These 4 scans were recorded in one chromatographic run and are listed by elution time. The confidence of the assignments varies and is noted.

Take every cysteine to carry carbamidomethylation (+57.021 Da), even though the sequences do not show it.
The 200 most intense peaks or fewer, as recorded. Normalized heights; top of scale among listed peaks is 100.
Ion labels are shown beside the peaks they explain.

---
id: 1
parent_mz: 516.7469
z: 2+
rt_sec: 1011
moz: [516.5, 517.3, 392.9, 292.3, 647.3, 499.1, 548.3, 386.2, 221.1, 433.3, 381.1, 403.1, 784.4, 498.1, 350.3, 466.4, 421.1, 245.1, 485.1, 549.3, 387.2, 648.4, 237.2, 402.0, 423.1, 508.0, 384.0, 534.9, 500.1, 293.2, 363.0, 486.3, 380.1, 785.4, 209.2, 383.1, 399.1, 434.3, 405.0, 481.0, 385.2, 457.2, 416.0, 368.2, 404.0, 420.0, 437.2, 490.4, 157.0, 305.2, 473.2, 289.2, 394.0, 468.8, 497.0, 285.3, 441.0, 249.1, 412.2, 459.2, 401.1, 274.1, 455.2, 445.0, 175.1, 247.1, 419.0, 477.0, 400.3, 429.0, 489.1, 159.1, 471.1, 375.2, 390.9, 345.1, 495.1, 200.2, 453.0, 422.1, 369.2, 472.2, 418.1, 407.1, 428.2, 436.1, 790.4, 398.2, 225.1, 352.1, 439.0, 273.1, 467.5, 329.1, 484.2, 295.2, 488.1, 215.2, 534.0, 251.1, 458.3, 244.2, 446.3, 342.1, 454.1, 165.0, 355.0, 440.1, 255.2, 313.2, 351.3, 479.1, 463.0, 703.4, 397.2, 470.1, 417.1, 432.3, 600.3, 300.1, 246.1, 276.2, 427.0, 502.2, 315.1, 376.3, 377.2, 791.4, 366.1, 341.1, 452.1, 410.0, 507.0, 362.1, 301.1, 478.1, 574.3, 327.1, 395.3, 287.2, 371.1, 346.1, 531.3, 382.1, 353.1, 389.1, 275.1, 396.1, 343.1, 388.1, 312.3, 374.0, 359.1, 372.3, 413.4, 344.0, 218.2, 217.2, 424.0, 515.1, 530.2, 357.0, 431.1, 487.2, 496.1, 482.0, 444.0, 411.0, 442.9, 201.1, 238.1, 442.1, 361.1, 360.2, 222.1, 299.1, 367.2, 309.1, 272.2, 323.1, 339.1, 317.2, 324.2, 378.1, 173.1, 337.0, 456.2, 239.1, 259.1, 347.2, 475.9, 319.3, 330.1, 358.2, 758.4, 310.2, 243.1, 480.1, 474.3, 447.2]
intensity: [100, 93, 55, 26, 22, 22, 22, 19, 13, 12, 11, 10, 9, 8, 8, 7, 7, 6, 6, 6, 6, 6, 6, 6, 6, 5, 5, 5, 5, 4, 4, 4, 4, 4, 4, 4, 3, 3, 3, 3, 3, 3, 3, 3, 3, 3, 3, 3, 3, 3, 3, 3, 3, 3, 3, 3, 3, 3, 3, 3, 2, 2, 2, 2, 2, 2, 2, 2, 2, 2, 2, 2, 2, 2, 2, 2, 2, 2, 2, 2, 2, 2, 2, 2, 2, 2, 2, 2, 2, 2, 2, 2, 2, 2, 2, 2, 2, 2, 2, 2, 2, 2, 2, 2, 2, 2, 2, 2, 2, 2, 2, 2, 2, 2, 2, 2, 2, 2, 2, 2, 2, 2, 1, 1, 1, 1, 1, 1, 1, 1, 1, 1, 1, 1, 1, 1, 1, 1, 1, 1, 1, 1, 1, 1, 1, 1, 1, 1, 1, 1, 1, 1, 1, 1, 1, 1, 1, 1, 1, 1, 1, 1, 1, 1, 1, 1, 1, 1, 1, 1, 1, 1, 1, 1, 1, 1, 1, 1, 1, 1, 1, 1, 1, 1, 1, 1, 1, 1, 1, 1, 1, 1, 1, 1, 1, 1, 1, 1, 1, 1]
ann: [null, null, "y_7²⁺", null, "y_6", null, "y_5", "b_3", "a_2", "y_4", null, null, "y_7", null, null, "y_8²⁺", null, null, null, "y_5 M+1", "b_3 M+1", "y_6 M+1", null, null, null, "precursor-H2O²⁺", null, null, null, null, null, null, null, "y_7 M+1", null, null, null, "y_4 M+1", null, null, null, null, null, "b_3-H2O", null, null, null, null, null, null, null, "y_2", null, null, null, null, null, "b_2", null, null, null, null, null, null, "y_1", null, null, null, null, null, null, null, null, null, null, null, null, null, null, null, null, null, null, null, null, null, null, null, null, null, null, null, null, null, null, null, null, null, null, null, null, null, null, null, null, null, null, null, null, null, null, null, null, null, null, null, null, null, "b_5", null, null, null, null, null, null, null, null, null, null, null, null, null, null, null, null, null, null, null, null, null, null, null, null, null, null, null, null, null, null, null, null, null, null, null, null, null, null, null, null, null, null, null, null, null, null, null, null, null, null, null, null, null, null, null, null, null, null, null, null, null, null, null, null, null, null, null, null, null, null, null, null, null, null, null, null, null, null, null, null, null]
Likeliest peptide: TFHVN(deam)SGNR [highly likely, 85%] / TFHVNSGN(deam)R [less likely, 10%]
Observed mass: 1031.479 Da

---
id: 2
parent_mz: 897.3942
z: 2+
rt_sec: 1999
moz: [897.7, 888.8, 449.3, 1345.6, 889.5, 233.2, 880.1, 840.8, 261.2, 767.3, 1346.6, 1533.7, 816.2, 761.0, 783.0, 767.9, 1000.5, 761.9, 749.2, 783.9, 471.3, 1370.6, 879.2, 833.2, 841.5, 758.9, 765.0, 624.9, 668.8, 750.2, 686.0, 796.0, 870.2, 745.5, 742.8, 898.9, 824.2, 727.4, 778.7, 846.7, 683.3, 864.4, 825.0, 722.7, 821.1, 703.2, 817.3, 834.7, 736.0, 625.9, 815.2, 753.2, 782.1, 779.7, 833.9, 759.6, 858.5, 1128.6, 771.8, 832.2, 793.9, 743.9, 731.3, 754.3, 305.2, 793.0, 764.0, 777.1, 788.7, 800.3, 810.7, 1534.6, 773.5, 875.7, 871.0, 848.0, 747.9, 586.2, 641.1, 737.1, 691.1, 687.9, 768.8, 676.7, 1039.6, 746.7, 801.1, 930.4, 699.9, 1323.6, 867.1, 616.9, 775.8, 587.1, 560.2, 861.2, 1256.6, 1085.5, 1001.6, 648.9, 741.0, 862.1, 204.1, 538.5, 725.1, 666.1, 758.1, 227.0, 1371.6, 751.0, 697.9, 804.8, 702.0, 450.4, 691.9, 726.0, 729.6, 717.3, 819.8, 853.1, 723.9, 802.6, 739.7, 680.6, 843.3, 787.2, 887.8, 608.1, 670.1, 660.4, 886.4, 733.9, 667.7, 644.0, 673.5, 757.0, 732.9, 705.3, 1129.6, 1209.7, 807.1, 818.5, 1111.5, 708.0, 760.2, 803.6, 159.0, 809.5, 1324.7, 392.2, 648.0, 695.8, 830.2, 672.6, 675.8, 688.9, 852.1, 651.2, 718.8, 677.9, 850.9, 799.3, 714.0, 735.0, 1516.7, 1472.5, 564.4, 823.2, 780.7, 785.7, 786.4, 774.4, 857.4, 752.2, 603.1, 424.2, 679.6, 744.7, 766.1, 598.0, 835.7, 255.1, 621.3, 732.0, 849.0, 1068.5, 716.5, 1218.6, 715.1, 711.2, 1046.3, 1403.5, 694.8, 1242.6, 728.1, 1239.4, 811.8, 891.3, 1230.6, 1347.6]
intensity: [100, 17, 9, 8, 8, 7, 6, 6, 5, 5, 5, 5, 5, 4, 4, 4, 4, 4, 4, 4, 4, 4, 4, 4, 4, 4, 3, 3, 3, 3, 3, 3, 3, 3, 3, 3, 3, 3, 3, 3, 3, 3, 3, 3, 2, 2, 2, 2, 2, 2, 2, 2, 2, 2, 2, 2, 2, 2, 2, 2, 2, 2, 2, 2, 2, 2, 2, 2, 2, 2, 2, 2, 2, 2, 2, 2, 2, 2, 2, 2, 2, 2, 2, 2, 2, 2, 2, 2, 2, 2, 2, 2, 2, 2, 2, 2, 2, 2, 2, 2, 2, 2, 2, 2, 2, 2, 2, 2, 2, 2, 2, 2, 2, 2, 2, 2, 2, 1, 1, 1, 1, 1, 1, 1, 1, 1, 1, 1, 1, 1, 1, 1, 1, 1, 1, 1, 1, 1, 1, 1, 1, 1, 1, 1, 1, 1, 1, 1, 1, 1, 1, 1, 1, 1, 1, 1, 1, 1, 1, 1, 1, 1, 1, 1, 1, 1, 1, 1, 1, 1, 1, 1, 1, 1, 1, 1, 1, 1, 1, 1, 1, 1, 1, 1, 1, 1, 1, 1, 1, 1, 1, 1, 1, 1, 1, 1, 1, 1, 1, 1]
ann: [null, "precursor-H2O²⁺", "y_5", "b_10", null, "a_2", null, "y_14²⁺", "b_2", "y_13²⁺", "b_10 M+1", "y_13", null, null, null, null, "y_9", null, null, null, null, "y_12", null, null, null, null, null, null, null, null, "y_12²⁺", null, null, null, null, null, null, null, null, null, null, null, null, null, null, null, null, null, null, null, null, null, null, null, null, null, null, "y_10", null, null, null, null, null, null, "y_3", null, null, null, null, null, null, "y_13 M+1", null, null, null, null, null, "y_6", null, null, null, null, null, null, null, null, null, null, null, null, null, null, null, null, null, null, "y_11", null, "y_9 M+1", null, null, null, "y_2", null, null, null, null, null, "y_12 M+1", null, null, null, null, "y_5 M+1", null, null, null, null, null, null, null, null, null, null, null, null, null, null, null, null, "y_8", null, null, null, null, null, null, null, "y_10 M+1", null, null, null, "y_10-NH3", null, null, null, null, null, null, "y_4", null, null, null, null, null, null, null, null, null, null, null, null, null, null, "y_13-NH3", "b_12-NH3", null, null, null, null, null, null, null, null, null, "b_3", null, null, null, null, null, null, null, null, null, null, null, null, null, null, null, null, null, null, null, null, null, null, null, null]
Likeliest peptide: IFYNQQNHYDGSTGK with a sodium ion in place of a proton (+21.982 Da); the site is not settled [highly likely, 90%]
Observed mass: 1792.774 Da

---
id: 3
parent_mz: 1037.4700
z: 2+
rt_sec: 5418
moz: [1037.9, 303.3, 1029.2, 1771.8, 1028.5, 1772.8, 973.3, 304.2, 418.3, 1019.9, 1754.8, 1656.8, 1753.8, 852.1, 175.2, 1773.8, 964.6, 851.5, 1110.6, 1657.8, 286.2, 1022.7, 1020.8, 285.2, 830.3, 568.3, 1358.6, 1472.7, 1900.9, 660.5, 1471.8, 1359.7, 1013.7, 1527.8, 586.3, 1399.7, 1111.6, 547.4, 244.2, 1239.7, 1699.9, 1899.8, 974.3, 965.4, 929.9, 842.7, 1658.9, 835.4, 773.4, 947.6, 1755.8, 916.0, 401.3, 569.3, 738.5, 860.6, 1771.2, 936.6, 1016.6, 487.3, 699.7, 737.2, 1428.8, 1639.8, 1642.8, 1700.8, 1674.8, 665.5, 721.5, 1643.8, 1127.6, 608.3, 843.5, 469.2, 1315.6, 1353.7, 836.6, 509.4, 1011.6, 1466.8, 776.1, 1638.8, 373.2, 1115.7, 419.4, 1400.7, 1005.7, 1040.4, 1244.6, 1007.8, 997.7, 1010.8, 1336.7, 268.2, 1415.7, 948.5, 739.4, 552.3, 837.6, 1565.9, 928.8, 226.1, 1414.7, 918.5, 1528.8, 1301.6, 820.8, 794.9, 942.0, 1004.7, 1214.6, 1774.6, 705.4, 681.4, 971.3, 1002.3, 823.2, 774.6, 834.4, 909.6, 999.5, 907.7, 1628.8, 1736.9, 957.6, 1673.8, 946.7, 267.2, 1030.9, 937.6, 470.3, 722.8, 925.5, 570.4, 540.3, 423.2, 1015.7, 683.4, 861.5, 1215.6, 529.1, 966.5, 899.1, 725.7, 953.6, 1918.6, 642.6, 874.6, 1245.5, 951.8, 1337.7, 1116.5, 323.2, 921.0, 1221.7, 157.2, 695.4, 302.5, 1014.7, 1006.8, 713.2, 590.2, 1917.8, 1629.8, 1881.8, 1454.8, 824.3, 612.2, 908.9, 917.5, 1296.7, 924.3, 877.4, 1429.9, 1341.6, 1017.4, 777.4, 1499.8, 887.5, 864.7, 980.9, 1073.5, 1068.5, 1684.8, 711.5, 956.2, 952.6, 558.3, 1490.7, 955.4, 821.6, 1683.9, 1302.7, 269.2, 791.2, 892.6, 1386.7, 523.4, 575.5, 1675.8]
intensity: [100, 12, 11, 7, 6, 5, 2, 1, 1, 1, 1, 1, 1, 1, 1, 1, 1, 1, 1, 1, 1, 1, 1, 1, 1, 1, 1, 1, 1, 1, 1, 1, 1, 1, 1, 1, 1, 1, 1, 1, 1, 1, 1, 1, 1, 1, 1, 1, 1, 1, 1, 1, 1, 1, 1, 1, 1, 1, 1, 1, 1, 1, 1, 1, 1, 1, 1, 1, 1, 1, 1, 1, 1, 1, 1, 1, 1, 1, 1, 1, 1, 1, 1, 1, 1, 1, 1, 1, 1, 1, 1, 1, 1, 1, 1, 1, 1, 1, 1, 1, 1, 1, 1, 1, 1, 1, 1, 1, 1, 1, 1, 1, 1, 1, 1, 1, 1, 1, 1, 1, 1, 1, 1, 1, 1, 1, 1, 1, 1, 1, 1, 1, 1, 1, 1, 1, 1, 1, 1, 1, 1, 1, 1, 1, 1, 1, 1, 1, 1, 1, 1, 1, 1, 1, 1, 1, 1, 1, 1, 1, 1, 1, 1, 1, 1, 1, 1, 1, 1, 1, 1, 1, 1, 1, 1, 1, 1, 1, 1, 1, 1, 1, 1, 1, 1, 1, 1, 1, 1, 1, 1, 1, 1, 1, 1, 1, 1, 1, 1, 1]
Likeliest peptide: not identified
Observed mass: 2072.925 Da

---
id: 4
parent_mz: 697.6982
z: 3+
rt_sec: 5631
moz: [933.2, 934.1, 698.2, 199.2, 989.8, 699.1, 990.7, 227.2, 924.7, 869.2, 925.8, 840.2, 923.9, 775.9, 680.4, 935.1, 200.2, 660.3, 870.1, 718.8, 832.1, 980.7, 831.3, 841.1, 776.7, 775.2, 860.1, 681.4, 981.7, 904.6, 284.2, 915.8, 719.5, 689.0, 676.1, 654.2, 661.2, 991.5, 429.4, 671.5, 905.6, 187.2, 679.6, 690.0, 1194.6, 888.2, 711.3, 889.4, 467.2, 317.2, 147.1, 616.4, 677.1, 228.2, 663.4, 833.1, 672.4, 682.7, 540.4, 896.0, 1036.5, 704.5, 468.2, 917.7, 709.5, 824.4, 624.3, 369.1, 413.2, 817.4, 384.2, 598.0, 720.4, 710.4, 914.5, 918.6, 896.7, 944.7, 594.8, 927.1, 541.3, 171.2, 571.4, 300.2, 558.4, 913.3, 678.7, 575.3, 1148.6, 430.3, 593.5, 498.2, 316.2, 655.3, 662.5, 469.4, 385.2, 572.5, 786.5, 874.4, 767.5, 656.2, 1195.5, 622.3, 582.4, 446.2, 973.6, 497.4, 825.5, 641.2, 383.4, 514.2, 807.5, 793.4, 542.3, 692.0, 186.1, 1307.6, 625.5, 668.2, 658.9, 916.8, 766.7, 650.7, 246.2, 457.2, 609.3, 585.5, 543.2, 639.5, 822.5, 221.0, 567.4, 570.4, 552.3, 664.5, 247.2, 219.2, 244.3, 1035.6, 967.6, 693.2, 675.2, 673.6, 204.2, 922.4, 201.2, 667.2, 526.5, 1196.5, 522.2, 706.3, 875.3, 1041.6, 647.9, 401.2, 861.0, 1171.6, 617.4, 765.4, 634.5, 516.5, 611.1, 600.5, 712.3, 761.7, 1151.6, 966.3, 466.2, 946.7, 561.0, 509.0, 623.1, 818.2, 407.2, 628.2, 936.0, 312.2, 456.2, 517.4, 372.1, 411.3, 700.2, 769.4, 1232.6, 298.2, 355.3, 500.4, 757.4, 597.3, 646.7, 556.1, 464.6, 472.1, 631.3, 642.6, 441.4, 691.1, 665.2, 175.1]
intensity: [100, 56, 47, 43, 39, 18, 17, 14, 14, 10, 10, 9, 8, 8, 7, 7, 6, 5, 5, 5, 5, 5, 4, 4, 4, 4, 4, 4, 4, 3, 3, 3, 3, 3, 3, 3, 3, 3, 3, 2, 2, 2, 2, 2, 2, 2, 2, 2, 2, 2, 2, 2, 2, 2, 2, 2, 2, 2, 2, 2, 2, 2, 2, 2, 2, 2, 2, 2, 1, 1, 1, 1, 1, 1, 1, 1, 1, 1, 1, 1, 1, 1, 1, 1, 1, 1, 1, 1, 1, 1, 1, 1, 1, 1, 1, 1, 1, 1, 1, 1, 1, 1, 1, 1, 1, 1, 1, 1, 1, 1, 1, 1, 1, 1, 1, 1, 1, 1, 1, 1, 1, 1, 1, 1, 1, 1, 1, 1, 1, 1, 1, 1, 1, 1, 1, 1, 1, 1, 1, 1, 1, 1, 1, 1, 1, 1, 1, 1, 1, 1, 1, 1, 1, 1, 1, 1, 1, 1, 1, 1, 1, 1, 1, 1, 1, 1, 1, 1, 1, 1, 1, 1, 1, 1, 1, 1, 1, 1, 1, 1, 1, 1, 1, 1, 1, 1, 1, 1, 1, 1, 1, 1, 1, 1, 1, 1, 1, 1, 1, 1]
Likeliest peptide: no peptide assigned
Observed mass: 2090.073 Da

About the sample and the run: Plasma-derived extracellular vesicles from P. vivax-infected liver-chimeric FRG huHep mice were profiled by proteomics. Mice were uninfected, infected by mosquito bite or intravenous sporozoites, and some were treated with MMV048, tafenoquine or DMSO to enrich latent hypnozoites. The aim is to find parasite proteins in EVs as hypnozoite biomarkers. Proteolysis: trypsin. Instrument: Orbitrap Fusion Lumos, HCD. Fragment m/z values are accurate only to about 0.5.